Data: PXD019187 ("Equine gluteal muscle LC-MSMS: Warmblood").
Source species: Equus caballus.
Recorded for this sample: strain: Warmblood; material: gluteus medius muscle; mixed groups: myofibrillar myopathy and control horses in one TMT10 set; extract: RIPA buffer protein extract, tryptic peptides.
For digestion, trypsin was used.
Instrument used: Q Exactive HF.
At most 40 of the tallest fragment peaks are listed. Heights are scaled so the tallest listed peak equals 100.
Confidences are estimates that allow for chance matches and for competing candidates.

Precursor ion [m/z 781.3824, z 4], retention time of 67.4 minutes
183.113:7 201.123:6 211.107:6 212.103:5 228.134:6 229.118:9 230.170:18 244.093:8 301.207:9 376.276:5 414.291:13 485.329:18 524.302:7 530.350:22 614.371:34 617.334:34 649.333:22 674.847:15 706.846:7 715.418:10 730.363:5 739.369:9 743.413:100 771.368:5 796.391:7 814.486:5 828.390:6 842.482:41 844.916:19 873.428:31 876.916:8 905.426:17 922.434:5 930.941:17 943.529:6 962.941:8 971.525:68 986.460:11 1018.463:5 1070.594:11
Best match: [+229.1629]-ALAEEVEVQDGPNEDGEMFM[+15.9949]RPGK[+229.1629]
Probability correct: 0.55
Competing matches: [+229.1629]-ALAEEVEVQDGPNEDGEM[+15.9949]FMRPGK[+229.1629] [0.45]
Neutral mass: 3121.500 Da
Marked peaks under the best match: {"743.413": "b5", "971.525": "b7", "842.482": "b6", "617.334": "y9-CH4SO++", "614.371": "b4", "873.428": "y14-CH4SO++", "530.350": "y3", "649.333": "y9++", "844.916": "y13-CH4SO++", "485.329": "b3", "230.170": "cleaved tag", "905.426": "y14++", "930.941": "y15-CH4SO++", "674.847": "y10-CH4SO++", "414.291": "b2", "1070.594": "b8", "715.418": "a5", "301.207": "b1", "229.118": "internal EV", "739.369": "y11-CH4SO++", "962.941": "y15++", "244.093": "internal QD", "876.916": "y13++", "706.846": "y10++", "796.391": "y12-CH4SO++", "211.107": "internal EV-H2O", "201.123": "internal EV-CO", "828.390": "y12++", "228.134": "internal VQ", "943.529": "a7", "212.103": "internal PN", "771.368": "y11++", "814.486": "a6", "1018.463": "y16-NH3++", "376.276": "y1"}